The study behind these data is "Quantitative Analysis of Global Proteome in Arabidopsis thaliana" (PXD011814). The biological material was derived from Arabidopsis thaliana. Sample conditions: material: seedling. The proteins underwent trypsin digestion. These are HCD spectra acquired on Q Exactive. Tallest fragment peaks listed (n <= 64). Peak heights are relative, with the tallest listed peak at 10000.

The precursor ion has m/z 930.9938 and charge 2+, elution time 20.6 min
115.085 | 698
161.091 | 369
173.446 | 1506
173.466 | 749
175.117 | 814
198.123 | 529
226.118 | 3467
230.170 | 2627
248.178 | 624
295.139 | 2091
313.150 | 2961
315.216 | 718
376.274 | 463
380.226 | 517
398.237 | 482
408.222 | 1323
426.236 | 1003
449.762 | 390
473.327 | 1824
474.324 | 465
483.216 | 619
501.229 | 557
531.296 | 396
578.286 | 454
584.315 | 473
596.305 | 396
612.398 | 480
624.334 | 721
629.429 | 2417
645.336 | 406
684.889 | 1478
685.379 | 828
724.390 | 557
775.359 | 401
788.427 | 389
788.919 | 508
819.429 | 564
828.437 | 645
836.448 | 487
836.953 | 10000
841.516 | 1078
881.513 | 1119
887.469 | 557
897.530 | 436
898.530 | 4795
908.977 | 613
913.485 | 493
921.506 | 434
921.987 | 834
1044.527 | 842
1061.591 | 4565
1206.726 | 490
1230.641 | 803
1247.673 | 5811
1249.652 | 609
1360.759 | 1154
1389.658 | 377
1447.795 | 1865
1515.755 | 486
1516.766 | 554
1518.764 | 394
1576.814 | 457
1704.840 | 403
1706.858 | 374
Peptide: STPQSIWYGPDRPK(tmt) (prob. 99%)
Modified residues: a TMT 6/10/11-plex tag on K14 | Calculated monoisotopic mass: 1859.9733 Da | Backbone bonds with an ion: 12 of 13 | Precursor neutral mass: 1859.973 Da | Order taken from the database: P10-D11
Annotated peaks: 161.091: a2; 198.123: internal-PQ-CO; 226.118: internal-PQ; 230.170: whole tag; 295.139: internal-PQS-H2O; 313.150: internal-PQS; 376.274: y1; 426.236: internal-PQSI; 473.327: y2; 483.216: b5-H2O; 501.229: b5; 531.296: y7++; 596.305: b6-H2O; 612.398: y3-NH3; 624.334: y8++; 629.429: y3; 724.390: y10++; 788.427: y11++; 828.437: y12-NH3++; 836.953: y12++; 841.516: y5; 881.513: y6-NH3; 887.469: y13++; 898.530: y6; 921.987: parent-H2O++; 1061.591: y7; 1230.641: y8-NH3; 1247.673: y8; 1360.759: y9; 1447.795: y10